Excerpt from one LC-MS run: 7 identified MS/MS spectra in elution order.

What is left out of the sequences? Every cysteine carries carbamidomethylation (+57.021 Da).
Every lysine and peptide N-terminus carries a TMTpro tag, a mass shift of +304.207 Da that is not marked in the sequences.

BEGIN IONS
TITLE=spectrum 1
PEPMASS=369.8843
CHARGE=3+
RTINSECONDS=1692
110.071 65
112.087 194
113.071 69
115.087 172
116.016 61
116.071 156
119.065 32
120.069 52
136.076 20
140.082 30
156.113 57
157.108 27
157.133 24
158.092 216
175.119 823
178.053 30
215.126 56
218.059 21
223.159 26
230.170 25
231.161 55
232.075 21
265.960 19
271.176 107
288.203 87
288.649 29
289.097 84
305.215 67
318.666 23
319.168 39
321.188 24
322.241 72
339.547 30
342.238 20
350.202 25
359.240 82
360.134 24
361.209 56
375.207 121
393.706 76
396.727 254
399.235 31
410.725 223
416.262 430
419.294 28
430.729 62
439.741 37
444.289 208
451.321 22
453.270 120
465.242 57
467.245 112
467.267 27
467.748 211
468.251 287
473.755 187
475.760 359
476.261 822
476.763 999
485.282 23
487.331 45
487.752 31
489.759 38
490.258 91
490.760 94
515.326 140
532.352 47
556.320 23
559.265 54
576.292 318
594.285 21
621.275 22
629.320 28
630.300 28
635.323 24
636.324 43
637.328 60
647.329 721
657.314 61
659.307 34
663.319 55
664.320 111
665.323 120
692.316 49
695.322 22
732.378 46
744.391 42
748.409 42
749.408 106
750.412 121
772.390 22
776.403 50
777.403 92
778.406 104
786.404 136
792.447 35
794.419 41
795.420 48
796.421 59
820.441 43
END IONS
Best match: RACGALR
Probability correct: 99%
Other contenders: nothing close
Chemical formula: C39[13C]7H83N15[15N]2O12S
Matched intensity: 38%
Backbone bonds with an ion: 6 of 6
Organism: Mus musculus
Neutral mass: 1106.631 Da
Order not shown by the fragments: none
Ions assigned:
* 112.09 = imm. R-17
* 157.11 = y1-18
* 158.09 = y1-17
* 175.12 = y1
* 231.16 = b1^2
* 271.18 = y2-17
* 288.20 = y2
* 288.65 = y5^2
* 289.10 = internal ACG
* 305.22 = intact tag
* 359.24 = y3
* 360.13 = internal ACGA
* 375.21 = b4^2
* 399.24 = y4-17
* 410.73 = b5^2
* 416.26 = y4
* 467.27 = b6^2
* 515.33 = b2-17
* 532.35 = b2
* 559.27 = y5-17
* 576.29 = y5
* 630.30 = y6-17
* 647.33 = y6
* 732.38 = b4-17
* 749.41 = b4
* 792.45 = a5
* 820.44 = b5

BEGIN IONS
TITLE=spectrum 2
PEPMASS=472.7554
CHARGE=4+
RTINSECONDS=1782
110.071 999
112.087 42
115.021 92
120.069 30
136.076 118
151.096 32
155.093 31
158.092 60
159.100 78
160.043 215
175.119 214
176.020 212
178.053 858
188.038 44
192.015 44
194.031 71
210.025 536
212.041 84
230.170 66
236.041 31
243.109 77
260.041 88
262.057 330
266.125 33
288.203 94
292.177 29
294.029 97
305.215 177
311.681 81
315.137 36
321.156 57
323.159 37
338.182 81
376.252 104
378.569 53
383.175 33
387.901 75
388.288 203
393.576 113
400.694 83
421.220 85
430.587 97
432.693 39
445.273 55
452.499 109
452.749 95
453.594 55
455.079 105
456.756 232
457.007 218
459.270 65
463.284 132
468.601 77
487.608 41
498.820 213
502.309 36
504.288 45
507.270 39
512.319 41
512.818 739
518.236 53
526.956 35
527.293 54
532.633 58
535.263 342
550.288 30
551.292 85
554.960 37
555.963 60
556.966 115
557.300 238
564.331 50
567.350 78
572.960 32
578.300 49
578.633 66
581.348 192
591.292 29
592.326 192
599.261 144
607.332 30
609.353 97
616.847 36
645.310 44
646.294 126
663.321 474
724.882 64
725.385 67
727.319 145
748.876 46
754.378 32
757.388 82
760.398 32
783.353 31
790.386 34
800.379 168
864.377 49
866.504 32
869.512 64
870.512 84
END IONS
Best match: ASEKHQNM[Oxidation]YR
Probability correct: 99%
Other contenders: nothing close
Chemical formula: C68[13C]14H132N20[15N]4O24S
Matched intensity: 46%
Backbone bonds with an ion: 9 of 9
Organism: Mus musculus
Neutral mass: 1886.992 Da
Order not shown by the fragments: none
Ions assigned:
* 110.07 = imm. H
* 112.09 = imm. R-17
* 136.08 = imm. Y
* 158.09 = y1-17
* 175.12 = y1
* 305.22 = intact tag
* 321.16 = y2-17
* 338.18 = y2
* 376.25 = b1
* 387.90 = b5^3
* 400.69 = y6-64^2
* 421.22 = y3-64
* 430.59 = b6^3
* 432.69 = y6^2
* 445.27 = b2-18
* 456.76 = parent-64^4
* 457.01 = parent-64^4 M+1
* 463.28 = b2
* 468.60 = b7^3
* 512.82 = b4^2
* 535.26 = y4-64
* 564.33 = a3
* 581.35 = b5^2
* 592.33 = b3
* 599.26 = y4
* 663.32 = y5-64
* 727.32 = y5
* 800.38 = y6-64
* 864.38 = y6

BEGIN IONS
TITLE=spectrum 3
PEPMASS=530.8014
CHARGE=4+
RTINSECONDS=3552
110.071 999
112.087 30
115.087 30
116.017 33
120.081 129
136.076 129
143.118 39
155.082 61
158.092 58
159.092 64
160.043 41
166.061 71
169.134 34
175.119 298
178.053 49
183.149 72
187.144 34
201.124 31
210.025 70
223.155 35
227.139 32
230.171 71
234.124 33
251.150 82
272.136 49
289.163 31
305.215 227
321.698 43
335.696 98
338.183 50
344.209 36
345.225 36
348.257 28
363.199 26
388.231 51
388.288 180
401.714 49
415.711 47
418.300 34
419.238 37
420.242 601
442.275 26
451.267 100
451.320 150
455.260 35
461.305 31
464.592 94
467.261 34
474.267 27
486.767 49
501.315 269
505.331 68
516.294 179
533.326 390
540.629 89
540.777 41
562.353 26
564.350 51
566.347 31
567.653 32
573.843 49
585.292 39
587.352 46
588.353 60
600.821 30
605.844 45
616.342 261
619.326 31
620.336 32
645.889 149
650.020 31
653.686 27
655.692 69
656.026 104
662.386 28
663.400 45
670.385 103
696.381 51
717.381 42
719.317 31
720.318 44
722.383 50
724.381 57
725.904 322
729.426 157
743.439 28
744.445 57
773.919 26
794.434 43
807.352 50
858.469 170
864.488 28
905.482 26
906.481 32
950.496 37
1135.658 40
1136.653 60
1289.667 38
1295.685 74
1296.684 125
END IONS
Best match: DIHCKEIDLVNR
Probability correct: 99%
Other contenders: nothing close
Chemical formula: C79[13C]14H156N22[15N]4O27S
Matched intensity: 57%
Backbone bonds with an ion: 11 of 11
Organism: Mus musculus
Neutral mass: 2119.176 Da
Order not shown by the fragments: none
Ions assigned:
* 110.07 = imm. H
* 112.09 = imm. R-17
* 158.09 = y1-17
* 175.12 = y1
* 223.16 = internal IH-28
* 251.15 = internal IH
* 272.14 = y2-17
* 289.16 = y2
* 305.22 = intact tag
* 335.70 = b3^2
* 388.23 = y3
* 415.71 = b4^2
* 420.24 = b1
* 464.59 = b6^3
* 501.32 = y4
* 505.33 = a2
* 533.33 = b2
* 540.63 = b8^3
* 562.35 = internal KE
* 567.65 = y11^3
* 616.34 = y5
* 645.89 = y8^2
* 670.39 = b3
* 696.38 = b6^2
* 722.38 = internal CKE
* 725.90 = y9^2
* 729.43 = y6
* 794.43 = y10^2
* 858.47 = y7

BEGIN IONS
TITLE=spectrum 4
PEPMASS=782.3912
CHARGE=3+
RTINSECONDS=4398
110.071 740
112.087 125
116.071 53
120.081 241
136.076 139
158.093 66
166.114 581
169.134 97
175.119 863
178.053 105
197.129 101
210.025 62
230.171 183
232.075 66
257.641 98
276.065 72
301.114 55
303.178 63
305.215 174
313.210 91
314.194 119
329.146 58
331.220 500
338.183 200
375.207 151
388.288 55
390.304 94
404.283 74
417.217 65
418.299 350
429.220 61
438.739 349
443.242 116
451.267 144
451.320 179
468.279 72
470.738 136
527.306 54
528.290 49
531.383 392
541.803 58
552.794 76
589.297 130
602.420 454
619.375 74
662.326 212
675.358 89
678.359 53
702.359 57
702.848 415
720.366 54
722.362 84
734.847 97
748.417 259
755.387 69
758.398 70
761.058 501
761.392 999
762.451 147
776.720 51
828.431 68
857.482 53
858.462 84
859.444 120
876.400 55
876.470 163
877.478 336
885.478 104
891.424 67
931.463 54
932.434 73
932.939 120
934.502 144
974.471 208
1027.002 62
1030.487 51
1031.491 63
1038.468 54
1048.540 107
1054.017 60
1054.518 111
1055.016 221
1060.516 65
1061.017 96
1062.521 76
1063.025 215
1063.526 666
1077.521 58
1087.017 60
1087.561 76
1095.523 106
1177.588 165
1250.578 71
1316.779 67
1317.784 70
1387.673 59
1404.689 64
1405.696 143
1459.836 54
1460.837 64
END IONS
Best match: LLACDGNEIDTM[Oxidation]FVDRR
Probability correct: 99%
Other contenders: nothing close
Chemical formula: C92[13C]7H162N26[15N]2O33S2
Matched intensity: 54%
Backbone bonds with an ion: 11 of 16
Organism: Mus musculus
Neutral mass: 2344.152 Da
Order not shown by the fragments: I9-D10, T11-D15
Ions assigned:
* 112.09 = imm. R-17
* 120.08 = imm. F
* 158.09 = y1-17
* 166.11 = y2^2
* 175.12 = y1
* 301.11 = internal GNE
* 305.22 = intact tag
* 313.21 = y2-18
* 314.19 = y2-17
* 331.22 = y2
* 338.18 = y5-17^2
* 390.30 = a1
* 418.30 = b1
* 429.22 = y3-17
* 438.74 = y7-64^2
* 470.74 = y7^2
* 527.31 = y4-18
* 528.29 = y4-17
* 531.38 = b2
* 602.42 = b3
* 675.36 = y5-17
* 702.85 = y12-64^2
* 734.85 = y12^2
* 761.06 = parent-64^3
* 761.39 = parent-64^3 M+1
* 762.45 = b4
* 776.72 = parent-17^3
* 876.47 = y7-64
* 877.48 = b5
* 934.50 = b6
* 1038.47 = y8-17
* 1048.54 = b7
* 1077.52 = b16-17^2
* 1177.59 = b8
* 1404.69 = y12-64
* 1405.70 = b10

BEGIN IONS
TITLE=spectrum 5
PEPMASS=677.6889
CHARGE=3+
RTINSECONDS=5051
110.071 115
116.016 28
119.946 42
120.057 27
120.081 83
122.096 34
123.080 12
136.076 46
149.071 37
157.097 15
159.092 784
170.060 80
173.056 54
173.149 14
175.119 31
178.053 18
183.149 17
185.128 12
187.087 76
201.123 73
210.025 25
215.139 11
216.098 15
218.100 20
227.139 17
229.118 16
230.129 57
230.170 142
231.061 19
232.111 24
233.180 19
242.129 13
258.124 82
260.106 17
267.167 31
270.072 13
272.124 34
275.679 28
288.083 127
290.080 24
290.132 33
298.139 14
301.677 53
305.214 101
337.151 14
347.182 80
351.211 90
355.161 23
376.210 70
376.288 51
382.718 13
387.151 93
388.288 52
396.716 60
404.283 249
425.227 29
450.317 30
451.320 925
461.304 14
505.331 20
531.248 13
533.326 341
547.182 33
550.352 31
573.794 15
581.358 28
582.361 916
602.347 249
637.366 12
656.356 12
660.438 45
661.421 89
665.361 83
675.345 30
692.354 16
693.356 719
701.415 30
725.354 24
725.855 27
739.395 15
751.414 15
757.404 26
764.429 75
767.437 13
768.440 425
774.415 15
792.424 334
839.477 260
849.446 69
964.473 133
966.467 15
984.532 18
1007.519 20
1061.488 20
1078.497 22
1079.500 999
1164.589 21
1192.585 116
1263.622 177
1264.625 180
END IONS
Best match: VECVGDDIAWMK
Probability correct: 99%
Other contenders: nothing close
Chemical formula: C77[13C]14H145N17[15N]4O26S2
Matched intensity: 78%
Backbone bonds with an ion: 11 of 11
Organism: Mus musculus
Neutral mass: 2030.045 Da
Order not shown by the fragments: none
Ions assigned:
* 157.10 = internal VG
* 159.09 = imm. W
* 173.06 = internal GD
* 185.13 = internal IA
* 201.12 = internal DI-28
* 229.12 = internal DI
* 230.13 = internal AW-28
* 231.06 = internal DD
* 232.11 = internal CV-28
* 258.12 = internal AW
* 260.11 = internal CV
* 272.12 = internal VGD
* 288.08 = internal GDD
* 290.08 = internal EC
* 305.21 = intact tag
* 376.21 = y3-17^2
* 376.29 = a1
* 387.15 = internal VGDD
* 404.28 = b1
* 451.32 = y1
* 505.33 = a2
* 533.33 = b2
* 582.36 = y2
* 665.36 = a3
* 675.35 = b3-18
* 693.36 = b3
* 751.41 = y3-17
* 764.43 = a4
* 768.44 = y3
* 774.42 = b4-18
* 792.42 = b4
* 839.48 = y4
* 849.45 = b5
* 964.47 = b6
* 1061.49 = b7-18
* 1079.50 = b7
* 1164.59 = a8
* 1192.59 = b8
* 1263.62 = b9
* 1264.63 = b9 M+1

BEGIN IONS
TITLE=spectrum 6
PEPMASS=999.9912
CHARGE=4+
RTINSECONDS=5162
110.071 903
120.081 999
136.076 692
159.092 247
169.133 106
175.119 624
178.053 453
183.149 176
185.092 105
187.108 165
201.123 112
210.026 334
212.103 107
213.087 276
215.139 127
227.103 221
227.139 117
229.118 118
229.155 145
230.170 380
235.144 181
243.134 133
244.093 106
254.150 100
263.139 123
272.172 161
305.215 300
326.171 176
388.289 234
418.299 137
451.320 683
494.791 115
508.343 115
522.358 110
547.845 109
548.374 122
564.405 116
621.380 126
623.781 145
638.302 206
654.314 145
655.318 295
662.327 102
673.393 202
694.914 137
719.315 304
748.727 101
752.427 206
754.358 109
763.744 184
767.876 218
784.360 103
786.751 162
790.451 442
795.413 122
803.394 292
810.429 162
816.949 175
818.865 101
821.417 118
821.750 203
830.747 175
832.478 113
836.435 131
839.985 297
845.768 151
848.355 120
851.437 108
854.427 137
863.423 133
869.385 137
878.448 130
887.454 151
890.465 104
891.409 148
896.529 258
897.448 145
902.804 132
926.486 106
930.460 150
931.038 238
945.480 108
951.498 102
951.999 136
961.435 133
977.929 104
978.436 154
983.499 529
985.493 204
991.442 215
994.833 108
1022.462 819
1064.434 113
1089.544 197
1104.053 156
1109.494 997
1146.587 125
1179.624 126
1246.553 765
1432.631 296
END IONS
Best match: KTQQFFDEM[Oxidation]ADPDLLEESSSLLEPNEM[Oxidation]GR
Probability correct: 90%
Other contenders: nothing close
Chemical formula: C159[13C]14H272N38[15N]4O61S2
Matched intensity: 22%
Backbone bonds with an ion: 12 of 28
Neutral mass: 3995.936 Da
Order not shown by the fragments: K1-Q4, A10-D11, P12-D13, L14-L21, P24-G28
Ions assigned:
* 120.08 = imm. F
* 175.12 = y1
* 305.22 = intact tag
* 326.17 = internal PDL
* 547.85 = b4^2
* 621.38 = b5^2
* 655.32 = y6-64
* 694.91 = b6^2
* 719.32 = y6
* 752.43 = b7^2
* 784.36 = y7-64
* 816.95 = b8^2
* 848.36 = y7
* 890.47 = b9^2
* 897.45 = y8-64
* 961.44 = y8
* 983.50 = b11^2
* 1089.54 = b13^2

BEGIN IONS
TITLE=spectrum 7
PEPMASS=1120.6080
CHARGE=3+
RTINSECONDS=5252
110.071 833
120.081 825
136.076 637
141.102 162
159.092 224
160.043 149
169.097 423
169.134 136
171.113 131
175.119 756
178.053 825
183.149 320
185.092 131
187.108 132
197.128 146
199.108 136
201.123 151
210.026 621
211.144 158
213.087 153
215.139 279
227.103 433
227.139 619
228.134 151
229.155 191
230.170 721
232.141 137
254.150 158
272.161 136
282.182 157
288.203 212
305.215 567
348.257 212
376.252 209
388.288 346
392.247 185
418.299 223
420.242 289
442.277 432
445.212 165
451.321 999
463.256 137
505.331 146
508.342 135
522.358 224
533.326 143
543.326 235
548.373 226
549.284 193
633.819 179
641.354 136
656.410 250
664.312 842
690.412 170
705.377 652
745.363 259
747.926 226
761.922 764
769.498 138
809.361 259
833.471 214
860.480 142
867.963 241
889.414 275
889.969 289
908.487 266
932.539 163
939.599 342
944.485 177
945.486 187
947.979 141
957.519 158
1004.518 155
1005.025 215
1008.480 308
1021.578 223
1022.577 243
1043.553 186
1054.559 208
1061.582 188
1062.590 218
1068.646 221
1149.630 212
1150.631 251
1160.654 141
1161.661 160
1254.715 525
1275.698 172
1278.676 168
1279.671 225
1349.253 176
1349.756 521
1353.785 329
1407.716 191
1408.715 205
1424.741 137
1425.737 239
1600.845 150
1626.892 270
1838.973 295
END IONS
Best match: DENGKQQLPDCIVGEEGLILTPLGR
Probability correct: 99%
Other contenders: nothing close
Chemical formula: C133[13C]14H245N35[15N]4O47S
Matched intensity: 21%
Backbone bonds with an ion: 15 of 24
Organism: Mus musculus
Neutral mass: 3358.802 Da
Order not shown by the fragments: G4-L8, P9-D10, C11-I12, G14-E15, G17-L18, P22-L23
Ions assigned:
* 175.12 = y1
* 232.14 = y2
* 305.22 = intact tag
* 392.25 = a1
* 420.24 = b1
* 442.28 = y4
* 543.33 = y5
* 549.28 = b2
* 656.41 = y6
* 769.50 = y7
* 939.60 = y9
* 1068.65 = y10
* 1254.72 = y12
* 1349.25 = y22^2
* 1349.76 = y22^2 M+1
* 1353.79 = y13
* 1626.89 = y15
* 1838.97 = y17

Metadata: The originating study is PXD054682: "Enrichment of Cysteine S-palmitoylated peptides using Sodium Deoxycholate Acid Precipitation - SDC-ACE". The study's record names Acyrthosiphon pisum and Mus musculus. Digestion protease: trypsin. Fragmented using HCD.